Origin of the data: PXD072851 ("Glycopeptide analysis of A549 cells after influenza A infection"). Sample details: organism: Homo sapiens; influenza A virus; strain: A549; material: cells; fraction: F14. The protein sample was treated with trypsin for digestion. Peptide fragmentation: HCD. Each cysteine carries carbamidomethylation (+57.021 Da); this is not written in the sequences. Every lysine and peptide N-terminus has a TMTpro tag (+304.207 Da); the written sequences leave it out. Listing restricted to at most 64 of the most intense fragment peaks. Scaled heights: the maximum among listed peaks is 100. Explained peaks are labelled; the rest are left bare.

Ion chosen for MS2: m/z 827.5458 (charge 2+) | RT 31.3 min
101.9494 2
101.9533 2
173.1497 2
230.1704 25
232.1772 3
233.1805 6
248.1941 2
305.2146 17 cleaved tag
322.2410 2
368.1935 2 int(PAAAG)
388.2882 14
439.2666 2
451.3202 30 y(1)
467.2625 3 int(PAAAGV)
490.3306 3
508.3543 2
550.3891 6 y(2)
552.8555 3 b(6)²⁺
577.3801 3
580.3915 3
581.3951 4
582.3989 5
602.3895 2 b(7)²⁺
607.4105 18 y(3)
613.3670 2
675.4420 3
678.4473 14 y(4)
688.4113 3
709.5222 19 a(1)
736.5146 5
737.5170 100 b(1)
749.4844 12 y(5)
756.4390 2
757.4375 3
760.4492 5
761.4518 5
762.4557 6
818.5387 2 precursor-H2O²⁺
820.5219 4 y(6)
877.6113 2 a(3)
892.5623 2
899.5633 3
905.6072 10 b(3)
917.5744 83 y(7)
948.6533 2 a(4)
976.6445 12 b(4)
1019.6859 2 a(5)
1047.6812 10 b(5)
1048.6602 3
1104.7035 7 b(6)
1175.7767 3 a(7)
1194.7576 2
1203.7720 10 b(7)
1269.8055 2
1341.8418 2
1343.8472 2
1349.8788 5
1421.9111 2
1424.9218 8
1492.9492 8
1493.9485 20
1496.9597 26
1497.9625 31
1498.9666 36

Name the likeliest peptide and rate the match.
KPAAAGVK
Estimated confidence: confident, 99%

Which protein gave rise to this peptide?
Histone H1.5 (H1-5, P16401, Homo sapiens), residues 161 to 168.

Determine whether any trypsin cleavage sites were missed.
None present.

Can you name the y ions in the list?
y1, y2, y3, y4, y5, y6 and y7.

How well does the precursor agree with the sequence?
The m/z should be 827.5452 in theory, so the error is +0.7 ppm.